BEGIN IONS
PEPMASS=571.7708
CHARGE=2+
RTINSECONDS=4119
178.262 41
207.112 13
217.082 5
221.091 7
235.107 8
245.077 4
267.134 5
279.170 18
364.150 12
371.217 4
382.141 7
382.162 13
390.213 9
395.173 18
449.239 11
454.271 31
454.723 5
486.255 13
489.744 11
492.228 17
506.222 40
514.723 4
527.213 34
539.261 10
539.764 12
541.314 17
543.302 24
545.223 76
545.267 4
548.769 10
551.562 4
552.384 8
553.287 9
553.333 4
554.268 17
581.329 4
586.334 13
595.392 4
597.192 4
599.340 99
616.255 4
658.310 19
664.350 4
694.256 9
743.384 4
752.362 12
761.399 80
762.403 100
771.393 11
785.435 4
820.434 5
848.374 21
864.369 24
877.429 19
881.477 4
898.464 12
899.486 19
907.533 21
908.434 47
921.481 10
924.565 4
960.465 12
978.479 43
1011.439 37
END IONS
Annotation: a2 207.112 | b2 235.107 | y2 279.170 | b3 382.141 | y7++ 454.723 | b8++ 506.222 | b5 616.255 | y5 664.350 | y6-H2O 743.384 | y6 761.399 | b7 864.369 | y7 908.434 | b8 1011.439
Potential peptides:
1. AYM[Oxidation]PHTFFI, probability 0.99
Theoretical neutral mass: 1141.5267 Da
Intensity explained: 25%
Bond coverage: 6 of 8
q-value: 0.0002
Source protein: UDP-N-acetylglucosamine--peptide N-acetylglucosaminyltransferase 110 kDa subunit (OGT, O15294)
Protein positions: 697-705
Order not fixed by the main ion series: A1-Y2, T6-F7
Further peaks fit a co-eluting peptide: DEKLLYDTF, 2+, precursor 572.28. Ions: b2 245.077 | y2 267.134 | y3 382.162 | b4 486.255 | y4 545.223 | b5 599.340 | y5 658.310 | b6 762.403 | y6 771.393 | b7 877.429 | y7 899.486 | b8 978.479

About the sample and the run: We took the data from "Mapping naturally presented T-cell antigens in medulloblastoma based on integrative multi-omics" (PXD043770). Sample species: Homo sapiens. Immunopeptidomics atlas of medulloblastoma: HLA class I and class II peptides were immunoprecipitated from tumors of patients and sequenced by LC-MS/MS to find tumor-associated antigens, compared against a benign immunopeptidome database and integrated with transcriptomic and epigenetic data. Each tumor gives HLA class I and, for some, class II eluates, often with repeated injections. The sample: material: brain tumor tissue; clinical group: medulloblastoma; extract: HLA class I immunoprecipitation (W6/32). Take into account that no protease digestion was applied to these peptides. The instrument was Orbitrap Fusion Lumos, and the fragmentation method was CID.